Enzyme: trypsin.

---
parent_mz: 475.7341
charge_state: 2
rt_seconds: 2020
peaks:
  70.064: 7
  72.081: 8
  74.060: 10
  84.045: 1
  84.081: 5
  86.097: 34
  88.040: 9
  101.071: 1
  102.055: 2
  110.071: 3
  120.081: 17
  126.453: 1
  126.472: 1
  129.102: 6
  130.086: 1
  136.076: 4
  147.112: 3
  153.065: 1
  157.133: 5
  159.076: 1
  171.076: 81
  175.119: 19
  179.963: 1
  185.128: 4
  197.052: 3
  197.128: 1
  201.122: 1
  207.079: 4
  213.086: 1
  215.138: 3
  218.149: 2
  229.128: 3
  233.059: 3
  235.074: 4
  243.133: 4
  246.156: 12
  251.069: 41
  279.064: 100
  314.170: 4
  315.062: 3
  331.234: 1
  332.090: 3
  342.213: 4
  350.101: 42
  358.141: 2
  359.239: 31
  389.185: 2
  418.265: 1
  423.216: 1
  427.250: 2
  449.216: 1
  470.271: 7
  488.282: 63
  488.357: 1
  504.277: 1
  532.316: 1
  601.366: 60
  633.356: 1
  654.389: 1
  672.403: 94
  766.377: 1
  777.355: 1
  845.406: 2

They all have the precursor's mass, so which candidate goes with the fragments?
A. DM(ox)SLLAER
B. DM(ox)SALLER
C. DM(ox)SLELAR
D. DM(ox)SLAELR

Result: C, DM(ox)SLELAR.

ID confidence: 0.99
Peak identities: 175.119 [y1 +R] | 246.156 [y2 +A] | 359.239 [y3 +L] | 488.282 [y4 +E] | 601.366 [y5 +L] | 350.101 [b3 +DM(ox)S] | 229.128 [y2-NH3] | 342.213 [y3-NH3] | 470.271 [y4-H2O] | 332.090 [b3-H2O] | 88.040 [a1] | 235.074 [a2] | 314.170 [internal-ELA] | 84.045 [imm. E-H2O] | 86.097 [imm. L/I] | 102.055 [imm. E]